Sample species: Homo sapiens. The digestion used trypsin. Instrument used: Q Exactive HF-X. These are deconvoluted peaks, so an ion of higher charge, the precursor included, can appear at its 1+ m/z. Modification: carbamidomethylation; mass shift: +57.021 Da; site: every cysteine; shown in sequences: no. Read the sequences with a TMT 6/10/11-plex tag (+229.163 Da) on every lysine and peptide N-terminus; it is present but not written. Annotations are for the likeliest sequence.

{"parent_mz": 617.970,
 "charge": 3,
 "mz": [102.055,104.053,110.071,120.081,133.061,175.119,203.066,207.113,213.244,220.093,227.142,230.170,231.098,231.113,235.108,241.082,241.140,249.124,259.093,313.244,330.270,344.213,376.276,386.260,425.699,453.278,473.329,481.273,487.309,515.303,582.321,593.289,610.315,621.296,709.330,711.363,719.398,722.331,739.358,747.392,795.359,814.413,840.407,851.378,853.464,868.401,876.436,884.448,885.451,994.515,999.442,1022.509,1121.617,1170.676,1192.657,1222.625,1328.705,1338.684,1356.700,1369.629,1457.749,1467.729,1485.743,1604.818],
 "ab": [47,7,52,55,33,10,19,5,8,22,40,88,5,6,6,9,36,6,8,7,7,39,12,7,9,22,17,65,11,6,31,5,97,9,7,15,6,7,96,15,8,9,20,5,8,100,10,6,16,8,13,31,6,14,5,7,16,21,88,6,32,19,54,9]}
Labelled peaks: 868.401 = b5, 610.315 = b3, 739.358 = b4, 1356.700 = b7, 230.170 = tag ion, 481.273 = b2, 120.081 = imm F, 1485.743 = b8, 110.071 = imm H, 102.055 = imm E, 344.213 = b1, 241.140 = b2++, 133.061 = y1, 1457.749 = a8, 582.321 = a3, 220.093 = y2, 453.278 = a2, 1338.684 = b7-H2O, 840.407 = a5, 1467.729 = b8-H2O, 203.066 = y2-NH3, 1328.705 = a7, 747.392 = internal EEMK, 711.363 = a4, 999.442 = b6, 487.309 = internal KE, 425.699 = b5-H2O++, 241.082 = internal EE-H2O, 853.464 = y5, 259.093 = internal EE, 722.331 = b4-NH3, 104.053 = imm M, 235.108 = internal FS, 207.113 = internal FS-CO, 231.098 = internal EE-CO, 851.378 = b5-NH3, 593.289 = b3-NH3
Sequences that fit:
#1 NHEEEMKEFSN [very strong]
Molecular formula: C73[13C]8H124N18[15N]2O27S; Intensity explained: 81%; Backbone bonds with an ion: 10 of 10; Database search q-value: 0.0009; Protein: Keratin, type I cytoskeletal 13 (KRT13, P13646); Protein positions: 242-252; Observed mass: 1850.888 Da; Cleavage: one end was not made by the enzyme; Residues the ladder does not order: none